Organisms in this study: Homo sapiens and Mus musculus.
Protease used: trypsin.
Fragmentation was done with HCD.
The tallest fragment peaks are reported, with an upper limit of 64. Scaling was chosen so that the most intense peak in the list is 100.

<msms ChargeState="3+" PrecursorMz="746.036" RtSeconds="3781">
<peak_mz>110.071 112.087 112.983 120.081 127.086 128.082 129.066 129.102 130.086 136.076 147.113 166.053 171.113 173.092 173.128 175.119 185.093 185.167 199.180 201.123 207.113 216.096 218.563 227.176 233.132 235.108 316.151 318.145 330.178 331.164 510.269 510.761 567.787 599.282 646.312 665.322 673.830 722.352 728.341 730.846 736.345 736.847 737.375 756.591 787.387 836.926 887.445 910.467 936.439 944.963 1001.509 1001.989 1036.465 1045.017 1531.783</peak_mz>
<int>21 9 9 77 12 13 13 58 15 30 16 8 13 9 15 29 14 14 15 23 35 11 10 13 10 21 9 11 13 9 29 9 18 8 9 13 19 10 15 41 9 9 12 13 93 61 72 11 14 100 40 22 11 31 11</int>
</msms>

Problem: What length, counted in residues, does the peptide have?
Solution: A total of 20 residues.

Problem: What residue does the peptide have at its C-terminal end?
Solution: R, arginine.

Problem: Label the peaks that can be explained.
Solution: y1 (175.119), y9(2+) (510.269), y10(2+) (567.787), y12(2+) (673.830), y13(2+) (730.846), y14(2+) (787.387), y15(2+) (836.926), y16(2+) (887.445), y17(2+) (944.963), y18(2+) (1001.509), y19(2+) (1045.017), b2 (235.108), y6-H2O (599.282), y12-NH3(2+) (665.322), y17-NH3(2+) (936.439), b3-H2O (330.178), a2 (207.113), int GA (129.066), int SL-CO (173.128), int SL (201.123), int SLD (316.151), R-NH3 immonium (112.087), F immonium (120.081)

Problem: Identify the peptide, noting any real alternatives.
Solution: FSLDTVINPDDRVFEQGGAR
Reliability: very high

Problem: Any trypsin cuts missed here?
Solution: Yes, 1; the enzyme did not cut after R12.

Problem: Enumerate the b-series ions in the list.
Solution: b2.

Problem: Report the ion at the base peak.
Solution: m/z 944.963, ion y17(2+), the last 17 residues (DTVINPDDRVFEQGGAR), charge 2+.